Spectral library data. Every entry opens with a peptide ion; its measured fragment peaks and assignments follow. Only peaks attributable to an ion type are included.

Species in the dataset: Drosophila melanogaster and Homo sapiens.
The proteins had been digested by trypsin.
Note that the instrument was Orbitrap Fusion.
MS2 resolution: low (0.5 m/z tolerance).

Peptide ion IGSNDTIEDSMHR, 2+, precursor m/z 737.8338
175.08, 438 <y1>;
240.10, 215 <b3-H2O>;
312.09, 254 <y2>;
487.01, 259 <b5>;
530.22, 342 <y4>;
609.26, 617 <y10^2+>;
643.89, 210 <y11-H2O^2+>;
645.08, 424 <y5>;
652.62, 270 <y11^2+>;
672.10, 209 <y12-H2O^2+>;
681.68, 605 <y12^2+>;
728.83, 999 <prec-H2O^2+>;
774.16, 614 <y6>;
775.15, 231 <y6 M+1>;
802.23, 245 <a8>;
887.20, 502 <y7>;
988.28, 282 <y8>;
1103.29, 262 <y9>
How sure: firm, 99%

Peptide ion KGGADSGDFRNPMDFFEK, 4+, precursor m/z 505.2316
120.08, 381 <imm F>;
129.11, 336 <y1-H2O>;
147.08, 183 <y1>;
258.13, 140 <y2-H2O>;
423.11, 116 <y3>;
429.19, 111 <b5>;
496.36, 257 <b10^2+>;
544.38, 309 <b11-H2O^2+>;
553.26, 999 <b11^2+>;
555.25, 280 <b7-H2O>;
570.14, 129 <y4>;
666.26, 113 <y10^2+>;
667.30, 120 <b13^2+ or y5-H2O>;
685.23, 330 <y5>;
686.23, 113 <y5 M+1>
How sure: firm, 99%